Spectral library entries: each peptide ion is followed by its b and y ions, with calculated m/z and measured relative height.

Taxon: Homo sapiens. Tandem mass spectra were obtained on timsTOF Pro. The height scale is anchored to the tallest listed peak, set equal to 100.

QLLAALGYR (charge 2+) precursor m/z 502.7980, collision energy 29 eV
242.15 52 b2
338.18 22 y2
355.23 23 b3
395.20 19 y3
610.39 18 b6
650.36 100 y6
763.45 92 y7

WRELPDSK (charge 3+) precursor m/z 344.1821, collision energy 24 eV
234.14 76 y2
343.19 39 b2
349.17 31 y3
399.20 45 b6(2+)
422.73 49 y7(2+)
446.22 100 y4
472.23 38 b3
585.31 52 b4

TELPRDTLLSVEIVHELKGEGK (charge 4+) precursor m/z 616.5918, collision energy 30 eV
231.10 47 b2
316.19 8 y6(2+)
344.18 43 b3
390.20 76 y4
407.21 46 b7(2+)
441.23 84 b4
449.24 100 y8(2+)
463.75 51 b8(2+)
498.78 41 y9(2+)
518.29 55 y5
555.32 69 y10(2+)
619.84 58 y11(2+)
631.38 51 y6
669.37 32 y12(2+)
712.36 32 b6
712.89 32 y13(2+)
760.42 22 y7
769.43 68 y14(2+)
813.41 44 b7
897.48 68 y8
926.49 43 b8
996.55 31 y9
1039.58 48 b9
1126.61 44 b10
1238.67 32 y11

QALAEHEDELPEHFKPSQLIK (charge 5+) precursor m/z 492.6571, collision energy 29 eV
260.20 59 y2
373.28 27 y3
407.26 64 y7(2+)
501.34 39 y4
512.22 38 b9(2+)
549.33 100 y9(2+)
588.37 48 y5
662.37 84 y11(2+)
685.42 72 y6
750.34 75 b13(2+)
779.37 77 b7
813.52 80 y7
887.92 61 b15(2+)
960.59 34 y8
974.00 40 y16(2+)
1023.44 14 b9

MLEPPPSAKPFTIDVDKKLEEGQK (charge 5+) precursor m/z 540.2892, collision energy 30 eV
245.13 66 b2
332.19 26 y3
374.17 59 b3
416.23 84 y7(2+)
461.24 51 y4
471.23 51 b4
480.28 51 y8(2+)
537.79 100 y9(2+)
568.28 36 b5
587.33 43 y10(2+)
590.28 43 y5
598.31 64 b11(2+)
644.84 56 y11(2+)
648.84 45 b12(2+)
701.38 39 y12(2+)
703.36 75 y6
705.38 45 b13(2+)
751.91 44 y13(2+)
812.43 30 b15(2+)
825.44 45 y14(2+)
831.46 5 y7
873.97 39 y15(2+)
1054.58 28 b19(2+)
1173.65 42 y10

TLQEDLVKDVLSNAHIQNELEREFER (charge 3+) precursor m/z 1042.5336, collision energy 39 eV
215.14 22 b2
451.23 21 y3
587.27 8 b5
700.35 30 b6
728.39 29 b13(2+)
736.37 3 y5
799.42 7 b7
835.92 19 y13(2+)
865.42 24 y6
993.00 3 y16(2+)
1042.53 100 y17(2+)
1042.54 55 b9
1074.55 45 b19(2+)
1100.04 22 y18(2+)
1164.09 24 y19(2+)
1213.62 23 y20(2+)
1221.59 13 y9
1327.68 3 y22(2+)
1392.20 30 y23(2+)

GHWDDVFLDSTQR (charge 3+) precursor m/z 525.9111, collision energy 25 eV
303.18 39 y2
303.65 58 y5(2+)
381.17 17 b3
404.23 38 y3
429.18 54 b7(2+)
433.72 61 y7(2+)
491.26 16 y4
496.19 35 b4
540.77 63 y9(2+)
606.28 100 y5
611.22 19 b5
710.29 53 b6
719.37 47 y6
857.36 12 b7
866.44 23 y7

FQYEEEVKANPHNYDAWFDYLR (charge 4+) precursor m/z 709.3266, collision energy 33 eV
276.13 52 b2
288.20 47 y2
357.18 62 y5(2+)
439.20 34 b3
451.27 23 y3
543.26 46 y8(2+)
566.29 73 y4
568.24 49 b4
697.28 45 b5
713.36 23 y5
750.34 36 y11(2+)
891.41 48 y14(2+)
899.44 19 y6
955.45 100 y15(2+)
968.43 41 b16(2+)
970.48 19 y7
1004.99 38 y16(2+)
1061.47 35 b17(2+)
1085.51 27 y8
1362.61 24 y10

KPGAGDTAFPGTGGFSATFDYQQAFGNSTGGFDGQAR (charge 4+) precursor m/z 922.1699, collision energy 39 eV
750.35 66 y7
807.37 63 y8
845.42 22 b9
884.42 100 b19(2+)
908.42 57 y9
995.45 67 y10
1151.52 48 b23(2+)
1313.59 43 y13

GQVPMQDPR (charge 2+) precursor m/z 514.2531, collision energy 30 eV
272.17 49 y2
387.20 61 y3
515.26 41 y4
646.30 37 y5
743.35 100 y6
842.42 32 y7

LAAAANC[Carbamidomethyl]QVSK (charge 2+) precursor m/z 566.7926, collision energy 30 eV
621.30 35 y5
735.35 100 y6
806.38 45 y7
877.42 63 y8
948.46 71 y9
1019.49 54 y10

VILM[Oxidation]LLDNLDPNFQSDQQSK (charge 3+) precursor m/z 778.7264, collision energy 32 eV
326.24 56 b3
362.20 31 y3
410.69 53 y7(2+)
473.28 27 b4
490.26 35 y4
586.36 17 b5
589.78 100 y10(2+)
605.29 31 y5
647.29 43 y11(2+)
692.32 50 y6
699.45 34 b6
760.85 67 y13(2+)
814.47 30 b7
818.37 46 y14(2+)
820.38 28 y7
928.52 30 b8
967.45 32 y8
1081.49 12 y9
1156.63 45 b10
1178.54 34 y10
1635.72 21 y14

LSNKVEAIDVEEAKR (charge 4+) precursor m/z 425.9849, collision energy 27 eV
303.21 25 y2
316.67 26 y5(2+)
366.21 47 y6(2+)
374.25 20 y3
423.72 24 y7(2+)
428.25 10 b8(2+)
443.26 21 b4
480.26 5 y8(2+)
503.29 79 y4
515.78 27 y9(2+)
542.33 50 b5
580.30 22 y10(2+)
632.34 100 y5
671.37 15 b6
731.40 58 y6
742.41 16 b7
846.43 54 y7
959.52 15 y8
970.52 15 b9
1030.55 18 y9
1159.60 17 y10

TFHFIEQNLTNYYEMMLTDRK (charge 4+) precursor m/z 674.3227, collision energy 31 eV
388.19 39 b6(2+)
519.29 68 y4
533.25 66 b4
593.78 82 y9(2+)
616.31 100 b10(2+)
632.37 85 y5
646.33 39 b5
675.32 100 y10(2+)
763.41 54 y6
775.38 60 b6
782.86 73 y12(2+)
839.40 89 y13(2+)
894.45 63 y7
896.42 8 y14(2+)
903.44 32 b7
1023.50 57 y8